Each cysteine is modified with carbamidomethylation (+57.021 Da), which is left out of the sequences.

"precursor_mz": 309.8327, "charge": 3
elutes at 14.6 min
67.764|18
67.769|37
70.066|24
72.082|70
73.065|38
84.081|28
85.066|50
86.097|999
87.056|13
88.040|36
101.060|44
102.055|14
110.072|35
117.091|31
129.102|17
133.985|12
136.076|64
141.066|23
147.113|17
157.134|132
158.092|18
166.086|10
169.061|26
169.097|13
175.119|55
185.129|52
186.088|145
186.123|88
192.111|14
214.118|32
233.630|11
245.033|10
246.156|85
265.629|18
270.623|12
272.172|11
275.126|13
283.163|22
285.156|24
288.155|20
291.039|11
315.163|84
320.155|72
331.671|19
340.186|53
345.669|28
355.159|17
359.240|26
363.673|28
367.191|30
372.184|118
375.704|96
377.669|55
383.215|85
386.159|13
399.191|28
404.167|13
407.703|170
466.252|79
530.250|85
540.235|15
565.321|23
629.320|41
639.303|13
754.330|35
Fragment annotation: immonium L/I at 86.097 | y(7)++ at 407.703 | internal AN at 186.088 | a(2) at 157.134 | y(6)++ at 372.184 | y(7)-CH4SO++ at 375.704 | internal NV-CO at 186.123 | y(3) at 383.215 | y(2) at 246.156 | y(4) at 530.250 | y(5)++ at 315.163 | y(4)-CH4SO at 466.252 | immonium V at 72.082 | y(1) at 175.119 | y(6)-CH4SO++ at 340.186 | b(2) at 185.129 | y(5) at 629.320 | immonium H at 110.072 | internal NV at 214.118 | y(7)-NH3++ at 399.191 | y(6)-NH3++ at 363.673 | internal ANV at 285.156 | y(5)-CH4SO at 565.321 | y(5)-CH4SO++ at 283.163 | y(4)++ at 265.629 | y(1)-NH3 at 158.092 | y(3)++ at 192.111 | immonium N at 87.056 | y(4)-CH4SO++ at 233.630
Shortlist: {"LANVM(ox)HAR": "99%"}
Monoisotopic mass: 926.4756 Da | Order not fixed by the main ion series: none

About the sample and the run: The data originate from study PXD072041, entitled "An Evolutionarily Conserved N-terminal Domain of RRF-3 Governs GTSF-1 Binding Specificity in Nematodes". Species listed for the study: Caenorhabditis briggsae and Pristionchus pacificus. Proteins were cut into peptides with trypsin. Instrument: Q Exactive Plus (fragmentation by HCD).